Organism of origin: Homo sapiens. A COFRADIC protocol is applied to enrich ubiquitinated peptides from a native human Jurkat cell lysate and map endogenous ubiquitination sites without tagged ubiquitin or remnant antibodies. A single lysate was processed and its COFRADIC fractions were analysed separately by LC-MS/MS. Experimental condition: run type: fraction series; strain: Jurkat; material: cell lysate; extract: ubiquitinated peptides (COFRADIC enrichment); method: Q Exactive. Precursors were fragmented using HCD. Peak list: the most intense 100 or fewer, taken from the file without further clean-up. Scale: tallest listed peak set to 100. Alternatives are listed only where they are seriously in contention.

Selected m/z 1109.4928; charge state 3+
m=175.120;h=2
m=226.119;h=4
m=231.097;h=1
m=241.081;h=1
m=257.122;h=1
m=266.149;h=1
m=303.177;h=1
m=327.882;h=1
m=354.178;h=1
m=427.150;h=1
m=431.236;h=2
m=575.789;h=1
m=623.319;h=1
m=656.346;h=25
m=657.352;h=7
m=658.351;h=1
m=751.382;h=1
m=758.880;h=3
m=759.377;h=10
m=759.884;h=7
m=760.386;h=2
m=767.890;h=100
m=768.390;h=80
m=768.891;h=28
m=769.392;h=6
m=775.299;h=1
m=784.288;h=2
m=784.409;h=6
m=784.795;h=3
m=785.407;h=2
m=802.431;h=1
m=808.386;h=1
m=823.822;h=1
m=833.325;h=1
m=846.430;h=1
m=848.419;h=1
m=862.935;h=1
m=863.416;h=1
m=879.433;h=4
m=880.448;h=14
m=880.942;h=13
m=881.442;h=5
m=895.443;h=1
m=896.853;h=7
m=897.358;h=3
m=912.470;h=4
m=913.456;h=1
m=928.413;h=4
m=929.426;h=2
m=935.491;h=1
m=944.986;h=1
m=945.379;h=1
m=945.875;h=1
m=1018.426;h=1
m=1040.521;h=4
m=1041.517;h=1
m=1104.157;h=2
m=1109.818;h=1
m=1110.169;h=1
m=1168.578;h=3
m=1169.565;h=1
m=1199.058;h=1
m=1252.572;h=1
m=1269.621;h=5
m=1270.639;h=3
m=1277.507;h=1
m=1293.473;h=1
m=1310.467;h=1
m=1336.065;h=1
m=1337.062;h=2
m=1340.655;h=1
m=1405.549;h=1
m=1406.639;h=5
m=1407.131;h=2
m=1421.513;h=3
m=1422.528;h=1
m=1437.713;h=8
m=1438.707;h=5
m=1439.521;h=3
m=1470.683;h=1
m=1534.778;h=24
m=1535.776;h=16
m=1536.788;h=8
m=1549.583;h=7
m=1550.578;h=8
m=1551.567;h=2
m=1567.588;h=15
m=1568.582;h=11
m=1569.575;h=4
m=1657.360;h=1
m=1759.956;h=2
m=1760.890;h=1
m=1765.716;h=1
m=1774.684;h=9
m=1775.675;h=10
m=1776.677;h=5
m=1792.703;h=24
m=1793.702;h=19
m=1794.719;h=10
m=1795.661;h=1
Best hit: EEEGAGDENGHGEQQPQPPATQQQQPQQQR - 90%
Molecular formula: C133H204N46O55
Monoisotopic mass: 3325.4580 Da
Explained intensity: 91%
Cleavages seen: 14 of 29
Protein match: Heterogeneous nuclear ribonucleoprotein U (HNRNPU, Q00839)
Position in protein: 148-177
Taxon: Homo sapiens
Neutral mass: 3325.457 Da
Stretches of unproven order: E1-Q14, P16-Q17, P26-Q27
Interpreted peaks: 767.890 y_13^2+; 768.390 y_13^2+ M+1; 768.891 y_13^2+ M+2; 656.346 y_5; 1534.778 y_13; 1792.703 b_17; 1793.702 b_17 M+1; 1535.776 y_13 M+1; 1567.588 b_15; 880.448 y_15^2+; 880.942 y_15^2+ M+1; 1568.582 b_15 M+1; 759.377 y_13-NH3^2+; 1794.719 b_17 M+2; 1775.675 b_17-H2O M+1; 1774.684 b_17-H2O; 1437.713 y_12; 1550.578 b_15-NH3; 1536.788 y_13 M+2; 759.884 y_13-NH3^2+ M+1; 1549.583 b_15-H2O; 657.352 y_5 M+1; 896.853 b_17^2+; 769.392 y_13^2+ M+3; 784.409 y_6; 1776.677 b_17-H2O M+2; 1269.621 y_10; 881.442 y_15^2+ M+2; 1438.707 y_12 M+1; 226.119 int QP; 912.470 y_7; 1569.575 b_15 M+2; 1040.521 y_8; 758.880 y_13-H2O^2+; 1421.513 b_14-H2O; 1439.521 b_14; 784.795 b_15^2+ M+1; 897.358 b_17^2+ M+1; 1168.578 y_9; 785.407 y_6 M+1; 760.386 y_13-NH3^2+ M+2; 431.236 y_3; 784.288 b_15^2+; 175.120 y_1; 1336.065 b_25^2+; 1340.655 y_11; 1041.517 y_8 M+1; 658.351 y_5 M+2; 945.875 b_18^2+ M+1; 895.443 y_7-NH3; 1293.473 b_13-H2O; 241.081 b_2-H2O; 303.177 y_2; 1422.528 b_14-H2O M+1; 623.319 int PPATQQ; 823.822 b_16-H2O^2+; 945.379 b_18^2+; 354.178 int QQP; 775.299 b_15-H2O^2+; 257.122 int QQ; 266.149 int PPA; 427.150 b_4-H2O; 231.097 a_2